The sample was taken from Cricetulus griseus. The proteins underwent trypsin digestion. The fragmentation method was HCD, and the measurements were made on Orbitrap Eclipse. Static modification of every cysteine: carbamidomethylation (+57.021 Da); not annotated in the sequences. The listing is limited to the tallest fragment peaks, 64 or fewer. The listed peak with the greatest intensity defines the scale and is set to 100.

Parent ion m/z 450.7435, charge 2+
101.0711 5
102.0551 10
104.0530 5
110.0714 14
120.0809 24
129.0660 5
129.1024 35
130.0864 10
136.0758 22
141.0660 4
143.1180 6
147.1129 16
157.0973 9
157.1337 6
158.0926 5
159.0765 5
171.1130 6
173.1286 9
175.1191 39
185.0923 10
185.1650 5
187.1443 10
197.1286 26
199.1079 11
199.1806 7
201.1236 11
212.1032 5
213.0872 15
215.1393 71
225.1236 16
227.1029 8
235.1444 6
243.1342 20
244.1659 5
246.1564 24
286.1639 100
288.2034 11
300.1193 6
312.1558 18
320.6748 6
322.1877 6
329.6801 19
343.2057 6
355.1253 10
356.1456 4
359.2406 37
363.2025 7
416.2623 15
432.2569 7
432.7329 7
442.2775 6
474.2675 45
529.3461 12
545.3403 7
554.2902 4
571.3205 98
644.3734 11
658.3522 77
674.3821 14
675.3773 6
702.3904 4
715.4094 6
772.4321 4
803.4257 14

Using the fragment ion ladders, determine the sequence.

Precursor at m/z 450.7435 and 2+, hence neutral mass 899.472 Da.

From the C-terminus, the y series, with water plus one proton (19.018) as its origin:
y1 175.1191: +156.1013 = R
y2 246.1564: +71.0373 = A
y3 359.2406: +113.0842 = L/I
y4 474.2675: +115.0269 = D
y5 571.3205: +97.0530 = P
y6 658.3522: +87.0317 = S
Final y -> MH+: 242.13 = tentatively E + L/I, or K + N, order unknown

Together the steps give (242.13 Da)SPDLAR, with each open stretch written as its mass. Read L as L or I.

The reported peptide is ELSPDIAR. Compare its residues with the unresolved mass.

Gap 242.13 -> EL (242.127)
Whole peptide: calculated 899.471 Da, measured 899.472.

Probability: 99%
Fragment annotation: 175.1191: y1, 246.1564: y2, 359.2406: y3, 474.2675: y4, 571.3205: y5, 286.1639: y5++, 658.3522: y6, 329.6801: y6++, 243.1342: b2, 158.0926: y1-NH3, 554.2902: y5-NH3, 320.6748: y6-H2O++, 225.1236: b2-H2O, 312.1558: b3-H2O, 102.0551: a1, 215.1393: a2, 157.0973: int(SP-CO), 173.1286: int(LS-CO), 185.0923: int(SP), 201.1236: int(LS), 213.0872: int(PD), 300.1193: int(SPD)